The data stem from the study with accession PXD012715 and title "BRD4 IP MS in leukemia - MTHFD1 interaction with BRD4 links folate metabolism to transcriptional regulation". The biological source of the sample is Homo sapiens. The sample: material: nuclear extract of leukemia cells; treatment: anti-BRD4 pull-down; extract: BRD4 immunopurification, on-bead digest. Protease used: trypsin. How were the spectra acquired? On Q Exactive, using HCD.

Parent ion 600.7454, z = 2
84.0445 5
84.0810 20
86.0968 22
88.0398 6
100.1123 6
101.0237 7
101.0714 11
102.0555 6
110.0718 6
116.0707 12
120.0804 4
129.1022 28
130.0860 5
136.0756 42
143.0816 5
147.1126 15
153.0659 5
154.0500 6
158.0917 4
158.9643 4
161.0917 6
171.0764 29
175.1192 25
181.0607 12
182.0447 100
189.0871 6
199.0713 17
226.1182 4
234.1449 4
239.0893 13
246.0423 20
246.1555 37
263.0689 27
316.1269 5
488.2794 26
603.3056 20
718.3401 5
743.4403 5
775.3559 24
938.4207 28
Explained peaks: y1 +R = 175.1192 | y2 +A = 246.1555 | y4 +LE = 488.2794 | y5 +D = 603.3056 | y6 +D = 718.3401 | y7 +G = 775.3559 | y8 +Y = 938.4207 | b2 +DM(ox) = 263.0689 | y1-NH3 = 158.0917 | b2-CH4SO = 199.0713 | a1 = 88.0398 | imm E-H2O = 84.0445 | imm L/I = 86.0968 | imm E = 102.0555 | imm Y = 136.0756
Proposed sequence: DM(ox)YGDDLEAR
Match probability: 0.99
PTMs: oxidation on M2
Elemental formula: C48H73N13O21S
Calculated mass: 1199.4765 Da
Precursor mass error: -0.2 ppm
Intensity explained: 47%
Organism: Homo sapiens
Precursor neutral mass: 1199.476 Da
Residues the ladder does not order: D1-M2, L7-E8